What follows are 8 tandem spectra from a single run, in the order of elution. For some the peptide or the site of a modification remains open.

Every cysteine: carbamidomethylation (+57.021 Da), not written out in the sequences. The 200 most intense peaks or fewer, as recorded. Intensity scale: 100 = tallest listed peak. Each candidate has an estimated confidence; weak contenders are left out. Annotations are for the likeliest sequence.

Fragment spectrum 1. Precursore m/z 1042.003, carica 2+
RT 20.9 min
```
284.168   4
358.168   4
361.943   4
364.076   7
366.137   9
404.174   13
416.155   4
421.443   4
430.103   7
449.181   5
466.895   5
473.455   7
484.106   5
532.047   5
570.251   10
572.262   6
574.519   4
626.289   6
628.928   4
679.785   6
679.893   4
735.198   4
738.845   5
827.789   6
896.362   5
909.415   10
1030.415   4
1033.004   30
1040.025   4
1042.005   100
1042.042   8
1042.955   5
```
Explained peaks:
- 284.168: y2 +HK
- 404.174: b4
- 909.415: b9
- 570.251: b6-H2O
- 1033.004: precursor-H2O 2+
- 1042.005: precursor 2+
First choice: SSQTPSPSHSASASVTSSLHK (prob. 60%)

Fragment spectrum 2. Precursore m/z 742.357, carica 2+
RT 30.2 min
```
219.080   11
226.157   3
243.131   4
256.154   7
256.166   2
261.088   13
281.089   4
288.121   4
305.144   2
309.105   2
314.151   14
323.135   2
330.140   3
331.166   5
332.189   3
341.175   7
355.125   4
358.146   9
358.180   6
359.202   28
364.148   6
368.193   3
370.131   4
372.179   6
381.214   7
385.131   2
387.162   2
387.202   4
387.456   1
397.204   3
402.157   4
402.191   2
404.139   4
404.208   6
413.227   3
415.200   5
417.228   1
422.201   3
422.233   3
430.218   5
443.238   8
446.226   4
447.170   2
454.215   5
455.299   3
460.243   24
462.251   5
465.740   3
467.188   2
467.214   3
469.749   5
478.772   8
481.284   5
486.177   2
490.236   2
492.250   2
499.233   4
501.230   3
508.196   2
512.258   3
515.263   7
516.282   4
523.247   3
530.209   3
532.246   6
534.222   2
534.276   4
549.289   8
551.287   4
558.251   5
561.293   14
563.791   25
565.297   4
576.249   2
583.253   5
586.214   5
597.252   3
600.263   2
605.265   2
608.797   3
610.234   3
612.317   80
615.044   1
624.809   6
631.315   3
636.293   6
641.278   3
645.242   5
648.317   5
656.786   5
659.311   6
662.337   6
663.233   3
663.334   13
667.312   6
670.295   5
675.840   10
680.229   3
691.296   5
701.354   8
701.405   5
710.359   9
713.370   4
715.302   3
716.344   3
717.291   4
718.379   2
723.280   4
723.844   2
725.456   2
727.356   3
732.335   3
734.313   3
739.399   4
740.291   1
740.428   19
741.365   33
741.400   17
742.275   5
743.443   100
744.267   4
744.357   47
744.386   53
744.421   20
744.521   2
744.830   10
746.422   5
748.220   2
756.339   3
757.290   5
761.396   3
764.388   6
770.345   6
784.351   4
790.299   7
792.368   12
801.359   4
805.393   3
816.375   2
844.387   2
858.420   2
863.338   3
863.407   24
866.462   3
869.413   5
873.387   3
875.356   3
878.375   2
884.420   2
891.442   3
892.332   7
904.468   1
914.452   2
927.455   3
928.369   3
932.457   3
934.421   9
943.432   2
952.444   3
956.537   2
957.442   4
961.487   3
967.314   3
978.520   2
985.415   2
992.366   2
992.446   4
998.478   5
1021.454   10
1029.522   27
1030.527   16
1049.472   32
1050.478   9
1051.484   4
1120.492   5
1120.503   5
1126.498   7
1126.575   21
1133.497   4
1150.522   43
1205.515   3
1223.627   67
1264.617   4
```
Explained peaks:
- 460.243: y4
- 561.293: y5 +T
- 662.337: y6 +T
- 1029.522: y10
- 515.263: y10 2+
- 1126.575: y11 +P
- 563.791: y11 2+
- 1223.627: y12 +P
- 612.317: y12 2+
- 261.088: b2 +[Acetyl]-AM[Oxidation]
- 358.146: b3 +P
- 858.420: y8-NH3
- 914.452: y9-H2O
- 710.359: precursor-CH4SO 2+
- 368.193: int(PGNV)
- 1030.527: y10 M+1
First choice: [Acetyl]-AM[Oxidation]PPPGNVTTPSEK (prob. 90%)

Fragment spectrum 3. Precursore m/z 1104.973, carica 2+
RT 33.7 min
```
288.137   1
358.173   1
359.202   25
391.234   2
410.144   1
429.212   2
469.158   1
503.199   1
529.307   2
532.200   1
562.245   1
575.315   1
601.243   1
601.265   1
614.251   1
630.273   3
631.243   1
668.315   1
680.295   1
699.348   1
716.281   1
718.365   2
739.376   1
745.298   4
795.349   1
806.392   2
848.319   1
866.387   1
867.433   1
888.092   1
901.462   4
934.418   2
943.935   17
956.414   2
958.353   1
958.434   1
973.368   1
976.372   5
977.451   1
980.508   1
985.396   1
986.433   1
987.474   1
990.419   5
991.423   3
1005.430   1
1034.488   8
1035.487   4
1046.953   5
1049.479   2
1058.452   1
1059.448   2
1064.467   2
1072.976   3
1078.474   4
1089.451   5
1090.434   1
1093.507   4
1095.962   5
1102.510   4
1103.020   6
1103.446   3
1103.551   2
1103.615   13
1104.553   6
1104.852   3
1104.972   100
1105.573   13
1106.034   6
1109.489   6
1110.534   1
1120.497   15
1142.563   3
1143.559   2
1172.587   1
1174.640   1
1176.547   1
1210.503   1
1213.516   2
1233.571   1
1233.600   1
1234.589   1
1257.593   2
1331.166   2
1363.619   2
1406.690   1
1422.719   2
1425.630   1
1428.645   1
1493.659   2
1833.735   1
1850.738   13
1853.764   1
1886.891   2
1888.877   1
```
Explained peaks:
- 359.202: y3 +PSR
- 529.307: y5 +AV
- 934.418: y8 +EEM[Oxidation]
- 1120.497: y10 +GE
- 1233.571: y11 +I
- 1493.659: y13 +ME
- 990.419: y18 2+
- 358.173: b3 +TQQ
- 429.212: b4 +A
- 601.265: b6 +GD
- 716.281: b7 +D
- 976.372: b9 +ME
- 1089.451: b10 +I
- 1850.738: b17
- 958.353: b9-H2O
- 1833.735: b17-NH3
- 1072.976: precursor-CH4SO 2+
- 1095.962: precursor-H2O 2+
- 1104.972: precursor 2+
First choice: TQQAGDDMEIGEEEM[Oxidation]AVPSR (prob. 99%)

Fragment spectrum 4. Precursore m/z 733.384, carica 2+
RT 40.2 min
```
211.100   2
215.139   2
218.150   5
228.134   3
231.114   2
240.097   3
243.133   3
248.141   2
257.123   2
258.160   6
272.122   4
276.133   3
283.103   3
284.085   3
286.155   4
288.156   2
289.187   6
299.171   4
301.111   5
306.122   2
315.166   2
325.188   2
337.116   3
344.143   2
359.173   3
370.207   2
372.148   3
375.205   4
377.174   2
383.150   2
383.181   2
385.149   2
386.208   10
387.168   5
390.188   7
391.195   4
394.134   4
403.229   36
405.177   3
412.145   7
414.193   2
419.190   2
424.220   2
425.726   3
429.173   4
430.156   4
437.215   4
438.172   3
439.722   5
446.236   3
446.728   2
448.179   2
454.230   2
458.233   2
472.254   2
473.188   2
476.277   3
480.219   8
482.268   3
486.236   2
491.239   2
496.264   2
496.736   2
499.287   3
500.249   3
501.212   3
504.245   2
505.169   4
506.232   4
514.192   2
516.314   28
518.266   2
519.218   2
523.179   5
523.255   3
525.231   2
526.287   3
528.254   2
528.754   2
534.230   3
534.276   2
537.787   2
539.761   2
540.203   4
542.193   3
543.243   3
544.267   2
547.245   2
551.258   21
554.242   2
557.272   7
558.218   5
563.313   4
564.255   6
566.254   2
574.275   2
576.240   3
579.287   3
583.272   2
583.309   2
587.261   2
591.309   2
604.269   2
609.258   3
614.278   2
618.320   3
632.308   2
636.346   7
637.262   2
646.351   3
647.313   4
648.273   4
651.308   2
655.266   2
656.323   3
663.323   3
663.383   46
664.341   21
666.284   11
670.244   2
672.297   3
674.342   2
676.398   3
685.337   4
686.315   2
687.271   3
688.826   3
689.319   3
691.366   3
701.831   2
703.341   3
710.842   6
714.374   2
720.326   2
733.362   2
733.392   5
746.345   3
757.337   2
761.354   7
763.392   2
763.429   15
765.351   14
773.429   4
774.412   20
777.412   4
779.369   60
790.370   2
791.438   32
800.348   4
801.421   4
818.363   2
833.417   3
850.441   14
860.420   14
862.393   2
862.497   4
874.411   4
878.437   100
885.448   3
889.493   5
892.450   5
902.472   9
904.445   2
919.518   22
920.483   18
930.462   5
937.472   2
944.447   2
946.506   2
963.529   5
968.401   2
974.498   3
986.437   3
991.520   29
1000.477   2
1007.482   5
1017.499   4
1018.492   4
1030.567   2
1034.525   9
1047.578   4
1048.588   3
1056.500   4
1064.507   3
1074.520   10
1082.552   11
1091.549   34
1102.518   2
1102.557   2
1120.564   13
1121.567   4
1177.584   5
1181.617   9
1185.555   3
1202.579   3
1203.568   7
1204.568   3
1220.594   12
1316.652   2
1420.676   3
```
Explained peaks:
- 476.277: y4
- 563.313: y5 +S
- 676.398: y6 +L
- 763.429: y7 +S
- 862.497: y8 +V
- 919.518: y9 +G
- 1047.578: y10 +Q
- 272.122: b3 +VGD
- 419.190: b4 +F
- 547.245: b5 +Q
- 604.269: b6 +G
- 703.341: b7 +V
- 790.370: b8 +S
- 686.315: b7-NH3
- 885.448: b9-H2O
- 391.195: a4
- 1048.588: y10 M+1
First choice: VGDFQGVSLSTISR (prob. 90%)

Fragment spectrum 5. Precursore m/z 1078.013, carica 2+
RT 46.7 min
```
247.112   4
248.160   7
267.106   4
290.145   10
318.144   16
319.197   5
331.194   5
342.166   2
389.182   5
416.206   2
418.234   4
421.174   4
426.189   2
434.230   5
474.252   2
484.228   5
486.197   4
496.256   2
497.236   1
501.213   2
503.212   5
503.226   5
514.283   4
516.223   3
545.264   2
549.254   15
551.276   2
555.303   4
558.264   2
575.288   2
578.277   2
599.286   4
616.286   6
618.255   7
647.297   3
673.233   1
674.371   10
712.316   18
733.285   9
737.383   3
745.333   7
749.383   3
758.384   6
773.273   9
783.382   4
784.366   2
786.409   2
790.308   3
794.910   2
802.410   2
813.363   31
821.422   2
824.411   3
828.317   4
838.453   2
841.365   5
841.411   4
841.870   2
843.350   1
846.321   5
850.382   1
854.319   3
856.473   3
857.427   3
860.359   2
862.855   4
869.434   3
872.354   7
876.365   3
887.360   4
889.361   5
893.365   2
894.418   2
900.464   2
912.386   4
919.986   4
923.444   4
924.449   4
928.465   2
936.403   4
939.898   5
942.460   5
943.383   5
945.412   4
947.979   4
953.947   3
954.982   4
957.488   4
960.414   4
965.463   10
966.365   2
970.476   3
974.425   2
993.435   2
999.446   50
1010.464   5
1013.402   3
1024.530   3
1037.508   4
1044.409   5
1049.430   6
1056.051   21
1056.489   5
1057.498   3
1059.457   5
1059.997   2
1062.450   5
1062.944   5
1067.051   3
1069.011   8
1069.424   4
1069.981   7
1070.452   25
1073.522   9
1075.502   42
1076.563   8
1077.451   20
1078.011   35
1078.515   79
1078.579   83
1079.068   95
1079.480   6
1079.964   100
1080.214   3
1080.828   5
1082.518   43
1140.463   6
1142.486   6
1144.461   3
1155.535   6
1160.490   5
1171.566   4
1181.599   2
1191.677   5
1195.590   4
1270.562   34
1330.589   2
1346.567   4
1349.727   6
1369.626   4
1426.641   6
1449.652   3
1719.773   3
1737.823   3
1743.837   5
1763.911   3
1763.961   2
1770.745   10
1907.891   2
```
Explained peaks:
- 331.194: y3 +PSK
- 418.234: y4 +S
- 1082.518: y10
- 1195.590: y11 +L
- 503.212: b5
- 616.286: b6 +L
- 745.333: b7 +E
- 960.414: b9 +NT
- 1073.522: b10 +L
- 1737.823: b16
- 841.365: b8-H2O
- 943.383: b9-NH3
- 1056.489: b10-NH3
- 1719.773: b16-H2O
- 1069.011: precursor-H2O 2+
- 1078.011: precursor 2+
- 1057.498: b10-NH3 M+1
- 1078.515: precursor 2+ M+1
First choice: GQETSLENTLPDSFFASPSK (prob. 90%)

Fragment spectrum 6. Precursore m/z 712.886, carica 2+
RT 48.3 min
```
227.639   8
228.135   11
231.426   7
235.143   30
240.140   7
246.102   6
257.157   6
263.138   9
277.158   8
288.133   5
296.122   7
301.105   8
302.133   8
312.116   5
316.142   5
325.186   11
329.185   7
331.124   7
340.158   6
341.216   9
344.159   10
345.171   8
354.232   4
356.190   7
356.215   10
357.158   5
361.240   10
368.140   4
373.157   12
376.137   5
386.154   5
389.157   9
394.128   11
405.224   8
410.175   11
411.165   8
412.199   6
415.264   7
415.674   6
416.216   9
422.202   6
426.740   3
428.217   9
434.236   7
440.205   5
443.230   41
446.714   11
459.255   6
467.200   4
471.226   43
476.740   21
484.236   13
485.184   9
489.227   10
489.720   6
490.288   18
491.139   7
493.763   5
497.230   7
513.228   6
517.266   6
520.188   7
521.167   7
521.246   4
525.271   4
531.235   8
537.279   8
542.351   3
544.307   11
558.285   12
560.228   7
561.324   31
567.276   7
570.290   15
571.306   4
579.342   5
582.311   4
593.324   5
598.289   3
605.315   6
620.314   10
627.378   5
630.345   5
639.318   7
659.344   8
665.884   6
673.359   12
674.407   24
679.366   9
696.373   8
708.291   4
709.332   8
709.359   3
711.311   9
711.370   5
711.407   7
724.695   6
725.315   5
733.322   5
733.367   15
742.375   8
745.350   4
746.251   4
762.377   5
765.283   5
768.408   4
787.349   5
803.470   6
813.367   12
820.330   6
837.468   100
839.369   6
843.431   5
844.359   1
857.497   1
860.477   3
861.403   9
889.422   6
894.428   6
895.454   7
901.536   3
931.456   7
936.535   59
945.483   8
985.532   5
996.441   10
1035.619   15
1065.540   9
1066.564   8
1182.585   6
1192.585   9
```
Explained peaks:
- 361.240: y3 +TLK
- 490.288: y4 +E
- 561.324: y5 +A
- 674.407: y6 +I
- 837.468: y7 +Y
- 936.535: y8 +V
- 1035.619: y9 +V
- 489.227: b4
- 544.307: y5-NH3
- 471.226: b4-H2O
- 570.290: b5-H2O
- 733.367: b6-H2O
- 302.133: int(AET)
- 525.271: int(YVVY)
First choice: EPYVVYIAETLK (prob. 99%)

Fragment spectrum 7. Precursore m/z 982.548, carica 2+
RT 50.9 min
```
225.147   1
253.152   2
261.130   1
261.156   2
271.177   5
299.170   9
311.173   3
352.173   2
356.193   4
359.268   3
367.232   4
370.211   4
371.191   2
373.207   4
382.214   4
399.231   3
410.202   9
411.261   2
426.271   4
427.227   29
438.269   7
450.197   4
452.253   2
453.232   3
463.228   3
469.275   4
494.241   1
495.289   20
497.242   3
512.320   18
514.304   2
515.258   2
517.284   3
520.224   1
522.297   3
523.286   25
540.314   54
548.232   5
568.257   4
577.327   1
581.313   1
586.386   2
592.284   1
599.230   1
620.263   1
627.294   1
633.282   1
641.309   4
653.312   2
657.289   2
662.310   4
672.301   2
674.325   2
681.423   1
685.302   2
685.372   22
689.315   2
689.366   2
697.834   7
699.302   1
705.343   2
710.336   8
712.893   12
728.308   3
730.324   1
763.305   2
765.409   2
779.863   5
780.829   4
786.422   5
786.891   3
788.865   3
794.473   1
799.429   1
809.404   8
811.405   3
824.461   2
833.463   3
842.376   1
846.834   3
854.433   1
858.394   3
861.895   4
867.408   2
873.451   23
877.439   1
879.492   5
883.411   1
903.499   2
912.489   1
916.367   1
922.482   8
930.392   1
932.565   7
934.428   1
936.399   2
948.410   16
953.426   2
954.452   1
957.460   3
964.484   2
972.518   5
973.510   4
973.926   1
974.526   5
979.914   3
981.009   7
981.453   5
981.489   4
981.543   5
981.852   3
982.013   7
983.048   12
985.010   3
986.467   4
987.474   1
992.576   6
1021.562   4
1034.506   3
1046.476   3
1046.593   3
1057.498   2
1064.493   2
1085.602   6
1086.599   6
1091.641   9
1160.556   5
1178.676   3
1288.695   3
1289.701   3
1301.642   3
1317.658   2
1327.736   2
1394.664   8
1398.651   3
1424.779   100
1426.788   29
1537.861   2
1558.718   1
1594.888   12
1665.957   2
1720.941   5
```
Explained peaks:
- 517.284: y4
- 685.372: y6 +PA
- 786.422: y7 +T
- 873.451: y8 +S
- 972.518: y9 +V
- 1085.602: y10 +L
- 1327.736: y12 +EI
- 1424.779: y13 +P
- 712.893: y13 2+
- 1537.861: y14 +L
- 1594.888: y15 +G
- 833.463: y16 2+ +A
- 299.170: b3 +NAL
- 370.211: b4 +A
- 427.227: b5 +G
- 540.314: b6 +L
- 879.492: b9 +PEI
- 992.576: b10 +L
- 1091.641: b11 +V
- 1178.676: b12 +S
- 1720.941: b17
- 824.461: y16-H2O 2+
- 410.202: b5-NH3
- 522.297: b6-H2O
- 523.286: b6-NH3
- 271.177: a3
- 512.320: a6
- 1086.599: y10 M+1
First choice: NALAGLPEILVSTPACIPK (prob. 99%)

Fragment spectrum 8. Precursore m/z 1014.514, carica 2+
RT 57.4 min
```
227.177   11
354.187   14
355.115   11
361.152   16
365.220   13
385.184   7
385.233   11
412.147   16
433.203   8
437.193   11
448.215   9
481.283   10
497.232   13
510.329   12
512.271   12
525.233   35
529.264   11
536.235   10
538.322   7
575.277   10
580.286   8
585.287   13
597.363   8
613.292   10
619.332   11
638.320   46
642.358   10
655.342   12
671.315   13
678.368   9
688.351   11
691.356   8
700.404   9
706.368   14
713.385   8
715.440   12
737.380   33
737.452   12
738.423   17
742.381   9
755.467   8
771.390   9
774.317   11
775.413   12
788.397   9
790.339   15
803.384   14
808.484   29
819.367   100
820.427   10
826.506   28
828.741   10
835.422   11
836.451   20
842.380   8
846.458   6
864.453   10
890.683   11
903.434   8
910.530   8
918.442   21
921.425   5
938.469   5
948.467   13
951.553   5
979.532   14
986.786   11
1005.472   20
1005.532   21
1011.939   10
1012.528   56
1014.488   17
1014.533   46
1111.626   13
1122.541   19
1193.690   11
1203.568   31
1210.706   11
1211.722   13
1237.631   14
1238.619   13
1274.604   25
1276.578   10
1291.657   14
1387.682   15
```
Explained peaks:
- 688.351: y6
- 835.422: y7 +F
- 1291.657: y12
- 412.147: b4
- 525.233: b5 +I
- 638.320: b6 +I
- 737.380: b7 +V
- 836.451: b8 +V
- 497.232: a5
First choice: [Gln->pyro-Glu]-QNEGIIVVAATNFPESLDK (prob. 90%)

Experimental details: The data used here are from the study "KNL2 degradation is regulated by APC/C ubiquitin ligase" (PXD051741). Sample source (organism): Arabidopsis thaliana. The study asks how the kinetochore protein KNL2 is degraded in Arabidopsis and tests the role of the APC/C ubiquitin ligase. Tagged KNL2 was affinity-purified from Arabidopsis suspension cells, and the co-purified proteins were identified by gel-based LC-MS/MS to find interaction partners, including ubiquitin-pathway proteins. Proteolysis: trypsin. Instrument: maXis.